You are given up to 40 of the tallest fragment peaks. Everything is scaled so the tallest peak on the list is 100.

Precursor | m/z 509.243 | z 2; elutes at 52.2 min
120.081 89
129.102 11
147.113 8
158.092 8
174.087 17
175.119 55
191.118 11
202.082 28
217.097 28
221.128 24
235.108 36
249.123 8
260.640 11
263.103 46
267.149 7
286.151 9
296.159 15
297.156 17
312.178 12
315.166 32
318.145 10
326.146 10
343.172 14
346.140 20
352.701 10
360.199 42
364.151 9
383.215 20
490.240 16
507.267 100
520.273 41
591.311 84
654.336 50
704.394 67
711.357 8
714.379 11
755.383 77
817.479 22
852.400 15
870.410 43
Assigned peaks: 120.081: imm F | 158.092: y1-NH3 | 175.119: y1 | 221.128: internal-TF-CO | 235.108: a2 | 249.123: internal-TF | 263.103: b2 | 286.151: y2-NH3 | 343.172: y3-NH3 | 346.140: b3-H2O | 360.199: y3 | 364.151: b3 | 490.240: y4-NH3 | 507.267: y4 | 654.336: y5 | 755.383: y6 | 852.400: y7-H2O | 870.410: y7
Match: FDTFFGQR
Reliability: 99%
Formula: C48H64N12O13 | Calculated monoisotopic mass: 1016.4716 Da | Bond coverage: 6 of 7 | Source protein: DnaJ homolog subfamily B member 1 (DNAJB1, P25685) | Observed mass: 1016.471 Da

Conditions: The origin of the sample is Homo sapiens. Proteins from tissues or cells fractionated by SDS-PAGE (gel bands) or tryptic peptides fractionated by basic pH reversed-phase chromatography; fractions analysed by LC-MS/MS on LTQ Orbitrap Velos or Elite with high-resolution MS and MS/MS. Tandem mass spectra were obtained by HCD.